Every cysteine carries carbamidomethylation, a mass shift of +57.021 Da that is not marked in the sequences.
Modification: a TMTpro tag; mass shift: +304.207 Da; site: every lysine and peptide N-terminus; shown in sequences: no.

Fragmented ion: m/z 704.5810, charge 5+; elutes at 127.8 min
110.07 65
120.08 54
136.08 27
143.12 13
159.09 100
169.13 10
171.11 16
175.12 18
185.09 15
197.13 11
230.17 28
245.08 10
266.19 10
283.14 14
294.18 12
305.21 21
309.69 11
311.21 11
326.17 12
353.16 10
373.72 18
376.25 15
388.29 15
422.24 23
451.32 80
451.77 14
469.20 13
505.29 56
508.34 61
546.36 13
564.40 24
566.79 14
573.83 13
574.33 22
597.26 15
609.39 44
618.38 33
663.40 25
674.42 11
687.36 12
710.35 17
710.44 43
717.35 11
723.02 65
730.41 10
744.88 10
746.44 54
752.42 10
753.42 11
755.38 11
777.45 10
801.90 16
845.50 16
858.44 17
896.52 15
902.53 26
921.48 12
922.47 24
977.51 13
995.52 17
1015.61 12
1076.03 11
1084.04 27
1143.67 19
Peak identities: 159.09 (imm W), 283.14 (int QPG), 305.21 (tag ion), 376.25 (b1), 451.32 (y1), 469.20 (int PGQGE), 505.29 (b2), 508.34 (y2), 597.26 (int PGQGEQ), 609.39 (y3), 618.38 (b3), 710.44 (y4), 746.44 (b4), 845.50 (b5), 896.52 (y5), 902.53 (b6), 1015.61 (b7), 1143.67 (b8)
Top candidate: AEIQVGLQPGQGEQLLASEPSWWTTGK [99%]
Modifications: only the fixed ones
Calculated mass: 3517.8702 Da
Precursor error: -0.5 ppm
Bond coverage: 13 of 26
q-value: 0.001
Taxon: Homo sapiens
Order not shown by the fragments: P9-W22

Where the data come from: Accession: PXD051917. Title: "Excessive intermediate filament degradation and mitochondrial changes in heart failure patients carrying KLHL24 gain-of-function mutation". The sample derives from Homo sapiens. Enzyme: trypsin. Instrument used: Orbitrap Exploris 480. Fragmentation used: HCD.